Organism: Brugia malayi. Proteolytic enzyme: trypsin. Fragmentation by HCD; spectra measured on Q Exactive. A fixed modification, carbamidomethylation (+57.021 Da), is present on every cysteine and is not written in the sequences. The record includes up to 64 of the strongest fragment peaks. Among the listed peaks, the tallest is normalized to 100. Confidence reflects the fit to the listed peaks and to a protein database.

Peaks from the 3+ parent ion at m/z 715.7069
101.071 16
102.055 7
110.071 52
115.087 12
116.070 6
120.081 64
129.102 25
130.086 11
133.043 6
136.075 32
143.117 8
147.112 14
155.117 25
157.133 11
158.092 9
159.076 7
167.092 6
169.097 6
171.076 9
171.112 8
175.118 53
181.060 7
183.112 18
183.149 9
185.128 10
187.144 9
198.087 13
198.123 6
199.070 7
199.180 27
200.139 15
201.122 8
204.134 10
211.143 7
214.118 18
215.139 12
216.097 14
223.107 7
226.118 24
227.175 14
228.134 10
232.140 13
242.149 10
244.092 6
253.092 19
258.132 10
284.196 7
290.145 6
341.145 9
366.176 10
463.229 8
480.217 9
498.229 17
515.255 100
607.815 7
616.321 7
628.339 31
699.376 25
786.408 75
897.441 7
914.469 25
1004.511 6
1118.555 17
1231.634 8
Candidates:
1. GGVNTPLHDLNLQSALPQDR (99%)
Modified residues: none
Error: +0.7 ppm
Share of listed intensity explained: 65%
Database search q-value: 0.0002
Protein match: Bm3024 (bma-cdc-5l, A0A0K0J8G6)
Location: 378-397
Stretches of unproven order: G1-V3, N4-L10, P17-Q18
Interpreted peaks: y4 (515.26), y7 (786.41), y1 (175.12), immonium H (110.07), y5 (628.34), y6 (699.38), y8 (914.47), internal PQ (226.12), internal HD (253.09), b3 (214.12), y4-NH3 (498.23), b11 (1118.56), immonium Q (101.07), internal LN-CO (200.14), internal NT (216.10), internal NT-H2O (198.09), internal AL-CO (157.13), internal LN (228.13), internal LQ (242.15), y4 2+ (258.13), internal AL (185.13), internal LHD (366.18), internal PL-CO (183.15), internal PQD (341.15), y1-NH3 (158.09), internal HDLN (480.22), internal PLHD (463.23), b12 (1231.63), y8-NH3 (897.44), internal PL (211.14), b12-NH3 2+ (607.82), b12 2+ (616.32), internal SA (159.08), b10 (1004.51), internal PQ-CO (198.12), internal QD (244.09), y2 (290.15)